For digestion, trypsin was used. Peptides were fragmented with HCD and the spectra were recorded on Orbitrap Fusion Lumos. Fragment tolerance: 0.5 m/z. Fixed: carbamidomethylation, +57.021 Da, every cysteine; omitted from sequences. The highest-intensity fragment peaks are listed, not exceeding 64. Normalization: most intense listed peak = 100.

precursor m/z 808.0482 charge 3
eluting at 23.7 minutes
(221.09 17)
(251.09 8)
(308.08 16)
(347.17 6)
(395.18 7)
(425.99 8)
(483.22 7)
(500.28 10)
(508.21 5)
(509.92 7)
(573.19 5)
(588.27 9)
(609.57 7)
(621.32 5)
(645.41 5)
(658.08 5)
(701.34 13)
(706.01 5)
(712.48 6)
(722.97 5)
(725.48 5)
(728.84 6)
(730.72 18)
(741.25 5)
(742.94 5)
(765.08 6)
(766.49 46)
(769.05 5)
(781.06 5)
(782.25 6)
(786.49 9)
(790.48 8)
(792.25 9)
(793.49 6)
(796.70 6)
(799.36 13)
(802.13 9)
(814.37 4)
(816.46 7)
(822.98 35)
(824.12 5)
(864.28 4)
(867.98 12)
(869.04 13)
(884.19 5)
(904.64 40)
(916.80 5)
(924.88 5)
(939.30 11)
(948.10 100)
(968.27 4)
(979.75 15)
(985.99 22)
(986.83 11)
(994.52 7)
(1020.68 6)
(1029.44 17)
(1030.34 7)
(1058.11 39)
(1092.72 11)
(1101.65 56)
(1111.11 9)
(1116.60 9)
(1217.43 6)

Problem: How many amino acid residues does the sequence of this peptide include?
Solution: Residue count: 21.

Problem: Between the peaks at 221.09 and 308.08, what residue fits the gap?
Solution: Between the peaks lies a gap of 86.99, matching serine (S), for which the residue mass is 87.03.

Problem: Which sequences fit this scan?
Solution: GYSGYSYLANETHYDITSRPK (99%)

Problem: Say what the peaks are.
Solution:
221.09 → b2
308.08 → b3
347.17 → b4-18
500.28 → a5
588.27 → y5
701.34 → y6
730.72 → y12^2
766.49 → y13^2
799.36 → y7-17
802.13 → parent-18^3
816.46 → y7
822.98 → y14^2
904.64 → y15^2
948.10 → y16^2
1029.44 → y17^2
1058.11 → y18^2
1092.72 → y19-18^2
1101.65 → y19^2
1116.60 → y9

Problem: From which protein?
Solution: Uncharacterized protein (CELE_ZK1058.9, C9IY21), residues 241 to 261.

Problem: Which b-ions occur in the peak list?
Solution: b2 and b3.

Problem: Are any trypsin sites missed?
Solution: None present.

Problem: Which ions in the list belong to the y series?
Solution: y5, y6, y7, y9, y12, y13, y14, y15, y16, y17, y18 and y19.